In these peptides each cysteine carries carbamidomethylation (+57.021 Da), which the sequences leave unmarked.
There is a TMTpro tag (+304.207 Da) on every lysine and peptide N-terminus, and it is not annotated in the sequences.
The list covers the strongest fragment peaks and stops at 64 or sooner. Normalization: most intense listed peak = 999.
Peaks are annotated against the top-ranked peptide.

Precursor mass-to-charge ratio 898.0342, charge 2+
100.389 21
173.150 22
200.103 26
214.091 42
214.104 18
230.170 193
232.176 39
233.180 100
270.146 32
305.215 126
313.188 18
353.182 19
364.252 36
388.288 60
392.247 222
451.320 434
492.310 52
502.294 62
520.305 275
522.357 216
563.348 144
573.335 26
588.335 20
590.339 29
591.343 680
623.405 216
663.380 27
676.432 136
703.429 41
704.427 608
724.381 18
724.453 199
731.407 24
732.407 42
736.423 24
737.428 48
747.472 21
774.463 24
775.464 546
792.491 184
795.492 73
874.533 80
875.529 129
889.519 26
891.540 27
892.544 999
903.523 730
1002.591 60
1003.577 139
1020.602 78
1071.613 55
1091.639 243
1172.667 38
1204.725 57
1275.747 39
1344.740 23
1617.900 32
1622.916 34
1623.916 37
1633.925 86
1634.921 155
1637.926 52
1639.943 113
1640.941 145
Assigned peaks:
ion	m/z
y1	451.320
y2	522.357
y3	623.405
y4	724.453
y5	795.492
y6	892.544
y7	1020.602
y8	1091.639
y9	1204.725
b1	392.247
b2	520.305
b3	591.343
b4	704.427
b5	775.464
b6	903.523
b8	1071.613
b9	1172.667
b11	1344.740
y6-18	874.533
y7-18	1002.591
y7-17	1003.577
b2-18	502.294
b3-18	573.335
a1	364.252
a2	492.310
a3	563.348
a4	676.432
a5	747.472
a6	875.529
precursor-17(2+)	889.519
int QA	200.103
int PAT	270.146
int QAI	313.188
cleaved tag	305.215
ID: SQAIAQPATTAK [99%]
Modified residues: only the fixed ones | Theoretical neutral mass: 1794.0496 Da | Mass error: +2.3 ppm | Backbone bonds with an ion: 11 of 11 | Protein's organism: Homo sapiens | Observed mass: 1794.054 Da | Order not shown by the fragments: none

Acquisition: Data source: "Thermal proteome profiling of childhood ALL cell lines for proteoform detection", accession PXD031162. Sample source (organism): Homo sapiens. Cells heated 3 min at 8 temperatures (41–63 °C), freeze-thaw lysis, soluble fraction digested with Lys-C/trypsin, TMTpro 16-plex labeled (two cell lines per set), HiRIEF fractionation (pI 3-10), nanoLC C18 on Q Exactive HF, DDA top5 HCD. Conditions of this sample: material: cells; health: childhood B cell precursor acute lymphoblastic leukemia; extract: soluble protein after heat treatment; fraction: 56. enzyme=trypsin. Instrument: Q Exactive HF, HCD.